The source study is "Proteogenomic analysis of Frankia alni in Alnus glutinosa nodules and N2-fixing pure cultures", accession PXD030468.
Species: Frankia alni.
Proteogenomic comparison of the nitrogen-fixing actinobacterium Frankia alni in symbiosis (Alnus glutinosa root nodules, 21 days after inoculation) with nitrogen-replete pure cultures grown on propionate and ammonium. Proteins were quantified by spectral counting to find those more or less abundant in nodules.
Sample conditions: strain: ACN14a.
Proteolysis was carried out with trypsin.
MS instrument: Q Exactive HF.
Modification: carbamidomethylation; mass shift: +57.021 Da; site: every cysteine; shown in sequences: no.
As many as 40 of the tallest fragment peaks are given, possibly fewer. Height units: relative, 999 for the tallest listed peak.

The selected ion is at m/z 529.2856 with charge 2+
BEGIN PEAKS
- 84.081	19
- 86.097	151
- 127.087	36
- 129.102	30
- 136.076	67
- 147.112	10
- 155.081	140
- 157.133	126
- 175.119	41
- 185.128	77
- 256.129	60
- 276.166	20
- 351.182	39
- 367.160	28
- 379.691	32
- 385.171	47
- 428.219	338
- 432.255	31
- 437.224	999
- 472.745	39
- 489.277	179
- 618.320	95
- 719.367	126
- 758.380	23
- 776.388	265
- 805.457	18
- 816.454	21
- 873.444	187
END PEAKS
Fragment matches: L/I immonium = 86.097; int(PG-CO) = 127.087; int(PG) = 155.081; a2 = 157.133; y1 = 175.119; b2 = 185.128; int(PGT) = 256.129; y2 = 276.166; y7-H2O 2+ = 351.182; y8-H2O 2+ = 379.691; int(PGTE) = 385.171; y9-H2O 2+ = 428.219; y4 = 432.255; y9 2+ = 437.224; y10 2+ = 472.745; y5 = 489.277; y6 = 618.320; y7 = 719.367; y8-H2O = 758.380; y8 = 776.388; y9 = 873.444
Best match: LAPGTEGGVTR (high, 99%)
Formula: C44H76N14O16 | Calculated mass: 1056.5564 Da | Error: +0.3 ppm | Explained intensity: 94% | Cleavages seen: 9 of 10 | From protein: Aconitate hydratase A (acnA, Q0RP21) | Location: 771-781 | Order not shown by the fragments: G8-V9